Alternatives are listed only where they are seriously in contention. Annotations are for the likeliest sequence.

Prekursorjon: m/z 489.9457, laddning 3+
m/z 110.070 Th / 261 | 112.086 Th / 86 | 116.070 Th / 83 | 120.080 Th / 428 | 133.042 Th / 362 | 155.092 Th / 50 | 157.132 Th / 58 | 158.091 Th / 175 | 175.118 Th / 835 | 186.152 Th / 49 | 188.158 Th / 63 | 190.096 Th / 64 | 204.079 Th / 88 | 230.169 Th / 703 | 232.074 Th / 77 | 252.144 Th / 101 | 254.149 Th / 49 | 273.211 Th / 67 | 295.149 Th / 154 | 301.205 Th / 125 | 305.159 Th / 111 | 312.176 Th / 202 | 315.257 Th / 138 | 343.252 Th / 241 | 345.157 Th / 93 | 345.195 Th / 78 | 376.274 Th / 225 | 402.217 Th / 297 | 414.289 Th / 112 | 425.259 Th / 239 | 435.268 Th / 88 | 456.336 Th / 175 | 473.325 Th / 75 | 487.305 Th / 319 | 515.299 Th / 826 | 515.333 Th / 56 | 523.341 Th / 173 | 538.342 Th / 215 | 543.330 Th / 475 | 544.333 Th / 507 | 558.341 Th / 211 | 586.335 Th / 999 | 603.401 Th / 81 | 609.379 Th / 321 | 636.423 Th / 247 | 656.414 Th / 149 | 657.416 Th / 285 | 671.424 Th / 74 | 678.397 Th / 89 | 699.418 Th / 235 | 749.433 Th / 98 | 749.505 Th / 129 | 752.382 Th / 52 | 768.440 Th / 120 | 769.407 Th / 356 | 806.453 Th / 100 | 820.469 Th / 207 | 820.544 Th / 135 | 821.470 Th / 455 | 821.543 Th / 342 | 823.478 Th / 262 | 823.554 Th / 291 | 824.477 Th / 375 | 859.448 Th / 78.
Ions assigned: y1 +R at 175.118, y2 +H at 312.176, y3 +I at 425.259, y4 +L at 538.342, y5 +A at 609.379, y6 +C(+57.02) at 769.407, b1 +(+229.16)-D at 345.195, b2 +G at 402.217, b3 +L at 515.299, b4 +A at 586.335, b5 +L at 699.418, b6 +C(+57.02) at 859.448, y1-NH3 at 158.091, y2-NH3 at 295.149, y6-NH3 at 752.382, a3 at 487.305, a4 at 558.341, a5 at 671.424, int. ALC(+57.02) at 345.157, int. ALIH at 435.268, immonium H at 110.070, immonium R-NH3 at 112.086, immonium C(cam) at 133.042, whole tag at 230.169
Match: (+229.16)-DGLALC(+57.02)ALIHR, probability 0.99
Mods: a TMT 6/10/11-plex tag on the N-terminus and carbamidomethylation on C6 | Chemical formula: C61[13C]4H111N18[15N]O17S | Cleavages seen: 10 of 10 | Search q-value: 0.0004 | Observed mass: 1466.815 Da

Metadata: The peptides come from proteins digested with trypsin. Fragmentation | HCD.